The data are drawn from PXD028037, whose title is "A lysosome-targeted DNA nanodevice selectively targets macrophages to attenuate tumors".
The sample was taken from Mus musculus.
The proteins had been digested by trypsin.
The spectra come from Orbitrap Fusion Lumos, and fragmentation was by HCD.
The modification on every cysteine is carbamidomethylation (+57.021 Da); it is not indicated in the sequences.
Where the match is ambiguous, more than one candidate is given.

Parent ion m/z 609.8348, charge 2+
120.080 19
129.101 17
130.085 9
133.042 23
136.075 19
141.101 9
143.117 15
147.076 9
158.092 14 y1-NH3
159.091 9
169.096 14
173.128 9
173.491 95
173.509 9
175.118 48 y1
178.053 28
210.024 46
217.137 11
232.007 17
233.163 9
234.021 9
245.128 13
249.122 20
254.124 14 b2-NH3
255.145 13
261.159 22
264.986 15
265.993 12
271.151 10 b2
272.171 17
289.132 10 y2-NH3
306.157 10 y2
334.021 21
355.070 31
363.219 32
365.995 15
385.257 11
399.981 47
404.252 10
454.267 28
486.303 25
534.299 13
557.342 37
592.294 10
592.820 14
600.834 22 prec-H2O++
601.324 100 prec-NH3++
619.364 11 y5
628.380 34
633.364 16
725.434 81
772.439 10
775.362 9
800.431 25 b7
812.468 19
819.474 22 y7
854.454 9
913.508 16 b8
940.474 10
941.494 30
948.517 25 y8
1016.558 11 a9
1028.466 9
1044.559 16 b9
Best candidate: NRESISLLMR 99%
Molecular formula: C50H91N17O16S; Precursor error: +0.0 ppm; Explained intensity: 26%; Cleavages seen: 6 of 9; Measured neutral mass: 1217.655 Da; Stretches of unproven order: N1-R2, S4-I5, S6-L7
Likely also present: GLCSGPGAGEESPAATLPR, 3+, precursor 609.63. Ions: 272.171 is y2, 385.257 is y3, 486.303 is y4, 557.342 is y5, 628.380 is y6, 725.434 is y7